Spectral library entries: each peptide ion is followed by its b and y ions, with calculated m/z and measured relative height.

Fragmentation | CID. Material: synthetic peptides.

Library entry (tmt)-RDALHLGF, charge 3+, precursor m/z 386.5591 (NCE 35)
411.743/100.0% = b5^2
468.285/32.0% = b6^2
496.796/25.0% = b7^2
166.086/10.0% = y1
223.108/10.0% = y2
336.192/4.0% = y3
343.213/4.0% = b4^2
251.153/3.0% = b2^2
329.190/1.0% = y6^2

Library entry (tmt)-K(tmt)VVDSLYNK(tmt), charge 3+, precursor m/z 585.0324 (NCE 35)
450.800/100.0% = b4^2
853.498/30.0% = y5
550.858/29.0% = b6^2
653.382/20.0% = y3
494.316/17.0% = b5^2
490.319/15.0% = y2
632.389/14.0% = b7^2
393.286/10.0% = b3^2
689.411/10.0% = b8^2
343.752/8.0% = b2^2
294.218/5.0% = b1^2
376.276/5.0% = y1
968.525/5.0% = y6
766.466/4.0% = y4
900.592/2.0% = b4
1067.593/2.0% = y7
987.624/1.0% = b5
1100.708/1.0% = b6

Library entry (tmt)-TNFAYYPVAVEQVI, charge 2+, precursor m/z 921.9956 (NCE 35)
989.493/100.0% = b6
826.430/63.4% = b5
854.498/61.0% = y8
1017.562/46.3% = y9
1185.614/26.8% = b8
1256.651/24.4% = b9
1355.720/24.4% = b10
658.377/9.8% = y6
663.366/9.8% = b4
587.340/7.3% = y5
1180.625/7.3% = y10
1484.762/7.3% = b11
488.271/4.9% = y4
592.329/4.9% = b3
757.445/4.9% = y7
1086.546/4.9% = b7

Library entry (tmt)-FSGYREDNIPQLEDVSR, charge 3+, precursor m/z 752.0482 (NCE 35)
947.463/100.0% = b14^2
542.767/77.0% = b7^2
943.484/38.0% = y8
1170.611/32.0% = y10
656.330/30.0% = b9^2
361.219/29.0% = y3
599.788/19.0% = b8^2
889.949/17.0% = b13^2
768.886/14.0% = b11^2
939.453/13.0% = y16^2
476.246/10.0% = y4
643.323/10.0% = y11^2
1040.513/10.0% = b16^2
684.355/9.0% = b4
825.428/8.0% = b12^2
1311.653/8.0% = b9
605.289/7.0% = y5
472.246/6.0% = y8^2
718.373/6.0% = y6
420.732/5.0% = b5^2
485.253/5.0% = b6^2
1056.568/5.0% = y9
377.239/4.0% = b1
464.271/4.0% = b2
704.857/4.0% = b10^2
996.997/4.0% = b15^2
521.292/3.0% = b3
585.809/3.0% = y10^2
867.426/3.0% = y14^2
895.937/3.0% = y15^2
1084.526/3.0% = b7
1198.569/3.0% = b8
846.432/2.0% = y7
1285.638/2.0% = y11
785.895/1.0% = y13^2
1414.681/1.0% = y12

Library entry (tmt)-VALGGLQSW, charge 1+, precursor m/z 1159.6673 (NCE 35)
868.545/100.0% = b7
955.577/81.0% = b8
740.487/51.0% = b6
627.403/41.0% = b5
513.360/29.0% = b3
400.276/20.0% = b2
570.381/20.0% = b4
831.436/10.0% = y8
329.239/4.0% = b1
760.399/4.0% = y7
420.188/1.0% = y3
647.315/1.0% = y6

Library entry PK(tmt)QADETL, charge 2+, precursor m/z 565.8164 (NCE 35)
500.269/100.0% = b7^2
449.745/39.0% = b6^2
385.224/36.0% = b5^2
548.256/29.0% = y5
769.441/20.0% = b5
455.318/17.0% = b2
654.414/16.0% = b4
898.483/14.0% = b6
583.377/13.0% = b3
362.192/9.0% = y3
233.150/7.0% = y2
477.219/7.0% = y4
676.315/6.0% = y6
517.290/5.0% = y7^2
327.710/4.0% = b4^2

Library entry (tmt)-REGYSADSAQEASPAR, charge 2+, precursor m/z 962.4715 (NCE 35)
916.448/100.0% = y9
1008.495/89.0% = b7
501.278/15.0% = y5
875.416/12.0% = b15^2
1423.665/10.0% = b11
1409.629/7.0% = y14
1538.672/6.0% = y15
386.271/5.0% = b1
712.336/5.0% = b11^2
791.371/4.0% = b13^2
893.468/4.0% = b6
1294.623/4.0% = b10
515.314/3.0% = b2
747.855/3.0% = b12^2
829.416/3.0% = y8
1031.475/3.0% = y10
1189.544/3.0% = y12
1581.734/3.0% = b13
1749.824/3.0% = b15
430.241/2.0% = y4
630.321/2.0% = y6
735.399/2.0% = b4
839.897/2.0% = b14^2
1102.512/2.0% = y11
1494.702/2.0% = b12
343.209/1.0% = y3
822.431/1.0% = b5
1095.527/1.0% = b8
1352.608/1.0% = y13

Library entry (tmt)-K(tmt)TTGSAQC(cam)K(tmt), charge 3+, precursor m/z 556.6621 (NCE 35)
536.306/100.0% = y2
502.811/87.0% = b6^2
467.292/56.0% = b5^2
566.840/43.0% = b7^2
664.365/34.0% = y3
376.276/33.0% = y1
541.279/30.0% = y8^2
423.776/25.0% = b4^2
735.402/23.0% = y4
395.265/21.0% = b3^2
879.456/19.0% = y6
646.855/16.0% = b8^2
490.755/14.0% = y7^2
344.742/13.0% = b2^2
587.428/11.0% = b1
822.434/11.0% = y5
294.218/9.0% = b1^2
980.503/9.0% = y7
1004.614/9.0% = b6
1081.551/8.0% = y8
688.476/6.0% = b2
1132.673/6.0% = b7
268.657/5.0% = y2^2
933.577/5.0% = b5
368.205/4.0% = y4^2
440.231/3.0% = y6^2
789.523/3.0% = b3
846.545/3.0% = b4
332.686/2.0% = y3^2
411.721/2.0% = y5^2
188.642/1.0% = y1^2